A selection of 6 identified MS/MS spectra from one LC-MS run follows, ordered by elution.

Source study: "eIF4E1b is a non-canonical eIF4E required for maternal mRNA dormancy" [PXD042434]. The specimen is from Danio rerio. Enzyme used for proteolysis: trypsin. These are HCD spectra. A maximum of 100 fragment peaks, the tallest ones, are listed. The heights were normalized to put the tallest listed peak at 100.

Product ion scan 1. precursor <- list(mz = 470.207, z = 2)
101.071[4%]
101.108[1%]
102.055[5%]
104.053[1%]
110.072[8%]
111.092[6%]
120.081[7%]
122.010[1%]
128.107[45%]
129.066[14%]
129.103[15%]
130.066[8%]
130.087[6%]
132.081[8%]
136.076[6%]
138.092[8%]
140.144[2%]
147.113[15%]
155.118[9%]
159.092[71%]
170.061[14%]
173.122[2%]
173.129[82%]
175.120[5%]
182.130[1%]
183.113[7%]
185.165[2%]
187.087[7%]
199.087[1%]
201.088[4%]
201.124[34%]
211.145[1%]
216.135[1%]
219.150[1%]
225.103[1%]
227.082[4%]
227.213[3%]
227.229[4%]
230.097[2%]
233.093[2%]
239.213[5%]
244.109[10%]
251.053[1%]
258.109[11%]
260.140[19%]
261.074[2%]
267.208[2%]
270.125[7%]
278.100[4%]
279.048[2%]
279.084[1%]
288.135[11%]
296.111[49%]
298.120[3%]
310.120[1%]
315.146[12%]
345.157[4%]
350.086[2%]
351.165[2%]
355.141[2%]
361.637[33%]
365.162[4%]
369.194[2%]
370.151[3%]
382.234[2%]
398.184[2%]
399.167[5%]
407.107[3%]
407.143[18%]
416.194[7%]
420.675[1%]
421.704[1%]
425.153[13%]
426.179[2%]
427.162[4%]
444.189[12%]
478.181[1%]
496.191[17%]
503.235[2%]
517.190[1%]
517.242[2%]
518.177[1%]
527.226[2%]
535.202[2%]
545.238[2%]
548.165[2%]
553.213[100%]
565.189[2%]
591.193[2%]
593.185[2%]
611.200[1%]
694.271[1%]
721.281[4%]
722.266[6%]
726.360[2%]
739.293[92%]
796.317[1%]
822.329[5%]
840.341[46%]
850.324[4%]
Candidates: {"VTWGAEC[+45.9877]K": "probable, 90%"}
Protein's organism: Danio rerio
Measured neutral mass: 938.399 Da
Ion assignments: int GA-28 = 101.071, imm K = 101.108, imm E = 102.055, int GA = 129.066, y1-18 = 129.103, y1-17 = 130.087, y1 = 147.113, imm W = 159.092, a2 = 173.129, b2-18 = 183.113, int AE = 201.088, b2 = 201.124, int WG = 244.109, int EC[+45.9877]-28 = 251.053, int GAE = 258.109, int TW-28 = 260.140, int TW-18 = 270.125, y2-18 = 278.100, int EC[+45.9877] = 279.048, y2-17 = 279.084, int TW = 288.135, y2 = 296.111, int WGA = 315.146, int TWG = 345.157, int AEC[+45.9877] = 350.086, y6-17(2+) = 361.637, b3-18 = 369.194, y6(2+) = 370.151, int GAEC[+45.9877] = 407.107, y3-18 = 407.143, int TWGA = 416.194, y7(2+) = 420.675, y3 = 425.153, int WGAE = 444.189, y4-18 = 478.181, y4 = 496.191, y5-18 = 535.202, y5 = 553.213, y6-18 = 721.281, y6-17 = 722.266, y6 = 739.293, y7-18 = 822.329, y7 = 840.341

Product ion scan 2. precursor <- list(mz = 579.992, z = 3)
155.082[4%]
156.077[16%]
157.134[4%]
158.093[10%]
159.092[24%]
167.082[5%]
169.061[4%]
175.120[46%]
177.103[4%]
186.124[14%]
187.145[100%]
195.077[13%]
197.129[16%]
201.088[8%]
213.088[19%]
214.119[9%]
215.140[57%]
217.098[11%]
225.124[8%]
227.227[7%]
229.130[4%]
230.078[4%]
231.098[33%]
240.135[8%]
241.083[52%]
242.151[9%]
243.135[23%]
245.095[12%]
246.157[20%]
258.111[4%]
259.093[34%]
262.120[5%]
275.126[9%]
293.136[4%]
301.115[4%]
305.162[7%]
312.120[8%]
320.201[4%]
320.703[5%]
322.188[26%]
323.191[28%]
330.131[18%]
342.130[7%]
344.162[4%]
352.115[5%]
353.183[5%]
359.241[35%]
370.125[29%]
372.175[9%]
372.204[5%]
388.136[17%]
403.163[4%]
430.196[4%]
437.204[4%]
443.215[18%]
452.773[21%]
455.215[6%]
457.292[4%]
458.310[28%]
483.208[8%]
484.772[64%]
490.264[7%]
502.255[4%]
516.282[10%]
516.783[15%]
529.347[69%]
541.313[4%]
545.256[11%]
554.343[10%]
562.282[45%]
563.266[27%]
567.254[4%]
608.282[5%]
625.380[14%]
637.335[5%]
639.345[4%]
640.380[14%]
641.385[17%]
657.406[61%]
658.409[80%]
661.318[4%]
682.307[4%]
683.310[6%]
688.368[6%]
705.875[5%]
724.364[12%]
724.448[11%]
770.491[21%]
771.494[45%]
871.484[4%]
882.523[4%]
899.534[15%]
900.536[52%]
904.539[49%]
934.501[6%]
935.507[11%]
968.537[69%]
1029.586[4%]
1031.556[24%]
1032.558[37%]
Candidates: {"TIIEEAIPMVSGPKPR": "confident, 99%"}
Molecular formula: C77H132N20O23S
Calculated mass: 1736.9495 Da
Share of listed intensity explained: 25%
Protein's organism: Danio rerio
Measured neutral mass: 1736.954 Da
Ion assignments: y1-17 = 158.093, y1 = 175.120, a2 = 187.145, b2-18 = 197.129, b2 = 215.140, int EEA-18 = 312.120, int EEA = 330.131, int IEE = 372.175, int IEEA = 443.215, y9(2+) = 484.772, y10(2+) = 541.313, y5 = 554.343, y13(2+) = 705.875, y8 = 871.484, y9 = 968.537
Likely also present: EEELQAVLAR/2 at m/z 579.32, with y2 = 246.157, b2 = 259.093, y3 = 359.241, b3 = 388.136, y4 = 458.310, y5 = 529.347, y6 = 657.406, y7 = 770.491, y8 = 899.534

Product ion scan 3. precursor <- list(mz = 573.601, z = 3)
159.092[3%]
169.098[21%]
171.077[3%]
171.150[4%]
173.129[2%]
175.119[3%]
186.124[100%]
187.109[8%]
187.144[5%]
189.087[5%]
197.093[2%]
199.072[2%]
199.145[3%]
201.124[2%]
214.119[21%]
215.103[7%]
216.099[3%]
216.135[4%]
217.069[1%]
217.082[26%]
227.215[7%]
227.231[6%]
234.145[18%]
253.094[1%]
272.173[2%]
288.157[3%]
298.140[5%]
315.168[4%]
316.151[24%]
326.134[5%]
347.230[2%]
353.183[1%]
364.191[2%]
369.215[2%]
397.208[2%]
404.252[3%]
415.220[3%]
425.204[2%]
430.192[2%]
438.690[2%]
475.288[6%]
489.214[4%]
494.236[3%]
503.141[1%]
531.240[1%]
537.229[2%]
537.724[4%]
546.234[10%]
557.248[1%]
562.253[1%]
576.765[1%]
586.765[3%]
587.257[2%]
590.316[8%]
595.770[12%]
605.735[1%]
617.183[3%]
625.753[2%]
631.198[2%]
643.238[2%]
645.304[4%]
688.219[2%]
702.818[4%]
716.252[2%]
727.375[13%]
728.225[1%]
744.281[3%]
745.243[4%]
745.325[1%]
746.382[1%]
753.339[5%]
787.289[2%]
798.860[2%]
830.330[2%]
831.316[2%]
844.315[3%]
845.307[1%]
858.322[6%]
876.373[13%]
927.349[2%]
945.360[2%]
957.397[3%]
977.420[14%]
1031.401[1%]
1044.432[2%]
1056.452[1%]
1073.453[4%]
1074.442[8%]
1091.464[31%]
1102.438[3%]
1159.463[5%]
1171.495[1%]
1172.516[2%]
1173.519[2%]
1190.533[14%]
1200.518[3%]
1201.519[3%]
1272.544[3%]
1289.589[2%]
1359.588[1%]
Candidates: {"NVTDVVNTC[+45.9877]HDAGISK": "probable, 90%"}
Protein's organism: Danio rerio
Measured neutral mass: 1717.781 Da
Ion assignments: int VV-28 = 171.150, int VT-28 = 173.129, a2 = 186.124, int DV-28 = 187.109, int TD-28 = 189.087, b2-17 = 197.093, int TD-18 = 199.072, int VV = 199.145, int VT = 201.124, b2 = 214.119, int DV = 215.103, int NT = 216.099, y2-18 = 216.135, int TD = 217.082, y2 = 234.145, int HD = 253.094, b3-17 = 298.140, b3 = 315.168, int VTD = 316.151, y3 = 347.230, y7(2+) = 364.191, y4 = 404.252, int VTDV = 415.220, b4 = 430.192, y8(2+) = 438.690, y5 = 475.288, y9(2+) = 489.214, int TC[+45.9877]HD = 503.141, y10-18(2+) = 537.229, y10-17(2+) = 537.724, y10(2+) = 546.234, y11-18(2+) = 586.765, y11-17(2+) = 587.257, y6 = 590.316, y11(2+) = 595.770, y12(2+) = 645.304, y13(2+) = 702.818, y7 = 727.375, y14(2+) = 753.339, y8 = 876.373, y9 = 977.420, y10-18 = 1073.453, y10-17 = 1074.442, y10 = 1091.464, y11-18 = 1172.516, y11-18+i = 1173.519, y11 = 1190.533

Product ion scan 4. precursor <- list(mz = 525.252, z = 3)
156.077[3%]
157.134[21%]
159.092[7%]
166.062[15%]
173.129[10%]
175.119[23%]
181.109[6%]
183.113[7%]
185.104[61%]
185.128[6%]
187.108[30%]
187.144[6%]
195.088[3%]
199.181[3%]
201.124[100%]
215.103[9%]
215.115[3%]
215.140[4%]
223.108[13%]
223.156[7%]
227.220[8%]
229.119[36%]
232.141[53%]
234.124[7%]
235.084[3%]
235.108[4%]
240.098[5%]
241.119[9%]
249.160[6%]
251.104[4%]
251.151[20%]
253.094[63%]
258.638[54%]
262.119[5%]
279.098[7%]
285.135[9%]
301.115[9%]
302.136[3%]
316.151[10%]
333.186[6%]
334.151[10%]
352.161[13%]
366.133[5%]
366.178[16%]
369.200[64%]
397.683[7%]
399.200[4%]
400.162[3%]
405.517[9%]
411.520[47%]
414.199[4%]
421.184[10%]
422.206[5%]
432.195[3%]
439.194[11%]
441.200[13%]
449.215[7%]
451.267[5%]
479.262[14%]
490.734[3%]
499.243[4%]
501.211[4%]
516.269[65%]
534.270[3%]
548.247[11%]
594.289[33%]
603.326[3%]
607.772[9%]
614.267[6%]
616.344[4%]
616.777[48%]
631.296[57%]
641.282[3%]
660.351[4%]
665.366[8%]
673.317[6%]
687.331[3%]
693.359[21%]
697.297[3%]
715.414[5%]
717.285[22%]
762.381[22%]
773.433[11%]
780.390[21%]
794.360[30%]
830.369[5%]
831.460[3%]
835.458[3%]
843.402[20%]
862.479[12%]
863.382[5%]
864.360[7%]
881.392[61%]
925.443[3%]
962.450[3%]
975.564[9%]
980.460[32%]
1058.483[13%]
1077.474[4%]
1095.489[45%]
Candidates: {"DLIHDVSYDFHGR": "confident, 99%"}
Molecular formula: C70H100N20O22
Calculated mass: 1572.7321 Da
Share of listed intensity explained: 80%
Protein's organism: Danio rerio
Measured neutral mass: 1572.734 Da
Ion assignments: y1 = 175.119, y3(2+) = 185.104, int VS = 187.108, int HG = 195.088, a2 = 201.124, int DV = 215.103, y2-17 = 215.115, int SY-28 = 223.108, int IH-28 = 223.156, b2 = 229.119, y2 = 232.141, int SY = 251.104, int IH = 251.151, int HD = 253.094, y4(2+) = 258.638, int YD = 279.098, int FH = 285.135, int DVS = 302.136, y5(2+) = 316.151, int HDV = 352.161, int SYD = 366.133, int IHD = 366.178, y3 = 369.200, y6(2+) = 397.683, int DFH = 400.162, y10(3+) = 411.520, y7-18(2+) = 432.195, int HDVS = 439.194, y7(2+) = 441.200, y11(3+) = 449.215, a4 = 451.267, b4 = 479.262, y8(2+) = 490.734, y4-17 = 499.243, y4 = 516.269, y9(2+) = 548.247, b5 = 594.289, y10-18(2+) = 607.772, y5-17 = 614.267, y10(2+) = 616.777, y5 = 631.296, a6 = 665.366, y11(2+) = 673.317, b6 = 693.359, b7-18 = 762.381, b7 = 780.390, y6 = 794.360, y7-18 = 863.382, y7-17 = 864.360, y7 = 881.392, b8-18 = 925.443, y8-18 = 962.450, y8 = 980.460, b9 = 1058.483, y9-18 = 1077.474, y9 = 1095.489

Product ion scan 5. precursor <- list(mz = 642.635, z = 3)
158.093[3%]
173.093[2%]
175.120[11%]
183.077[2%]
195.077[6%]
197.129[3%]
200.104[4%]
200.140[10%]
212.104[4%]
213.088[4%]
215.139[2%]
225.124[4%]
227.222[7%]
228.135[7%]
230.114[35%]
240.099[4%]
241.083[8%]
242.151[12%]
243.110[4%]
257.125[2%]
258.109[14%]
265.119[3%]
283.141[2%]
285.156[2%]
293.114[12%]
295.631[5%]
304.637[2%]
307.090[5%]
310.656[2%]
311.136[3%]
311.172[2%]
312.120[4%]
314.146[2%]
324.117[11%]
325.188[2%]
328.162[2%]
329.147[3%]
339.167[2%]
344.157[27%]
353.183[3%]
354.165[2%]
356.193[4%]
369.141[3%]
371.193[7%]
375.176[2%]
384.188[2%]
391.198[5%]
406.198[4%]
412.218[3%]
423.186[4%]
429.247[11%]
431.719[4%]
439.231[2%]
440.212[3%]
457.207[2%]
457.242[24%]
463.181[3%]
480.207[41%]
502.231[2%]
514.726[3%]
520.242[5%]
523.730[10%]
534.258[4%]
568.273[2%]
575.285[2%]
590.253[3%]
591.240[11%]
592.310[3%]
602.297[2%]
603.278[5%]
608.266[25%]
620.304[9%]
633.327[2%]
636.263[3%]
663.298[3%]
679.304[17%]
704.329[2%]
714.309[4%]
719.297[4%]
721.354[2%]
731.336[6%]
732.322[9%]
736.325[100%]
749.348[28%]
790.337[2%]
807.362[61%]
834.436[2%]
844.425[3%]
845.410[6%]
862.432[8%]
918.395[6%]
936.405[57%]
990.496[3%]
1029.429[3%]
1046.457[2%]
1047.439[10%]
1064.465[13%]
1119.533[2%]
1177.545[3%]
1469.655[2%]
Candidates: {"TQNIYELQEAGAQGVC[+45.9877]R": "probable, 90%"}
Measured neutral mass: 1924.883 Da
Ion assignments: y1-17 = 158.093, y1 = 175.120, int AQ = 200.104, int NI-28 = 200.140, b2-18 = 212.104, b2-17 = 213.088, int NI = 228.135, b2 = 230.114, int QE-18 = 240.099, int LQ = 242.151, int QN = 243.110, int GAQ = 257.125, int QE = 258.109, int YE-28 = 265.119, int QGV = 285.156, int YE = 293.114, y5(2+) = 304.637, y2-17 = 307.090, int QEA-18 = 311.136, int GAQG = 314.146, y2 = 324.117, int AGAQ = 328.162, int QEA = 329.147, b3 = 344.157, int ELQ-18 = 353.183, int QNI = 356.193, int ELQ = 371.193, int NIY = 391.198, int IYE = 406.198, y3 = 423.186, a4 = 429.247, b4-18 = 439.231, b4-17 = 440.212, b4 = 457.242, y4-17 = 463.181, y4 = 480.207, int NIYE = 520.242, y10-18(2+) = 523.730, int YELQ = 534.258, y5-17 = 591.240, a5 = 592.310, b5-18 = 602.297, b5-17 = 603.278, y5 = 608.266, b5 = 620.304, y6 = 679.304, y7-17 = 719.297, a6 = 721.354, b6-18 = 731.336, b6-17 = 732.322, y7 = 736.325, b6 = 749.348, y8-17 = 790.337, y8 = 807.362, a7 = 834.436, b7-18 = 844.425, b7-17 = 845.410, b7 = 862.432, y9-18 = 918.395, y9 = 936.405, b8 = 990.496, y10-18 = 1046.457, y10-17 = 1047.439, y10 = 1064.465, b9 = 1119.533, y11 = 1177.545, y13 = 1469.655

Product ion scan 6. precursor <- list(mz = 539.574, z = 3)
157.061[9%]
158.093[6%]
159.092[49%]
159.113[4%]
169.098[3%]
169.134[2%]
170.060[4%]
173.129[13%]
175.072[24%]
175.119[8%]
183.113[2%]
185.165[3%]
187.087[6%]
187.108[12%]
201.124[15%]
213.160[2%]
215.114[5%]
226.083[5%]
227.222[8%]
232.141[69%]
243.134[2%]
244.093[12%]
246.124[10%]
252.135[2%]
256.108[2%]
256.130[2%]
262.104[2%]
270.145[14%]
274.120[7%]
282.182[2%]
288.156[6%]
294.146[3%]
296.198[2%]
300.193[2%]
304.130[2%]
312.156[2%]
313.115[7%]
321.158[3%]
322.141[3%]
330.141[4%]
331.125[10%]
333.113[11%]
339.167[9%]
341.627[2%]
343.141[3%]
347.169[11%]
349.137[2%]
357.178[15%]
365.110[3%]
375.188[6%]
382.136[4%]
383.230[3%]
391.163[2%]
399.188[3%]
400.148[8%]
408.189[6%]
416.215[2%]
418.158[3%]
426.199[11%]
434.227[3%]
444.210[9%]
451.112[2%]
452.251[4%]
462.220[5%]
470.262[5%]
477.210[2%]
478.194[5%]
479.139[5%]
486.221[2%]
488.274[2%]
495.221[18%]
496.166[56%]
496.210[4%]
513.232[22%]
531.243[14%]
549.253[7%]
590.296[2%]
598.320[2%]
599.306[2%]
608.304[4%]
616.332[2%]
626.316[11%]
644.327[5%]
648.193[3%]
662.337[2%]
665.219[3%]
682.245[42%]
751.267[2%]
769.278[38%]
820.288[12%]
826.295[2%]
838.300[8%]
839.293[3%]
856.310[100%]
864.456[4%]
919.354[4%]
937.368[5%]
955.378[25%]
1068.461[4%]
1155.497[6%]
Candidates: {"SSSSLSIVSSWC[+45.9877]DGR": "probable, 90%"}
Measured neutral mass: 1615.700 Da
Ion assignments: b2-18 = 157.061, y1-17 = 158.093, imm W = 159.092, int VS-28 = 159.113, int VS-18 = 169.098, int SL-28 = 173.129, b2 = 175.072, y1 = 175.119, int SL-18 = 183.113, int IV-28 = 185.165, int VS = 187.108, int SL = 201.124, int IV = 213.160, y2-17 = 215.114, y2 = 232.141, b3-18 = 244.093, int SW-28 = 246.124, int SW-18 = 256.108, b3 = 262.104, int SSL-18 = 270.145, int SW = 274.120, int SIV-18 = 282.182, int SSL = 288.156, int SIV = 300.193, y3-17 = 330.141, b4-18 = 331.125, y5-17(2+) = 333.113, y5(2+) = 341.627, y3 = 347.169, b4 = 349.137, int SSSL = 375.188, a5 = 434.227, b5-18 = 444.210, int WC[+45.9877]D = 451.112, b5 = 462.220, y8(2+) = 478.194, y4-17 = 479.139, y4 = 496.166, b6-18 = 531.243, b6 = 549.253, b7-18 = 644.327, b7 = 662.337, y5-17 = 665.219, y5 = 682.245, y6-18 = 751.267, y6 = 769.278, y7-18 = 838.300, y7 = 856.310, y8-18 = 937.368, y8 = 955.378, y9 = 1068.461, y10 = 1155.497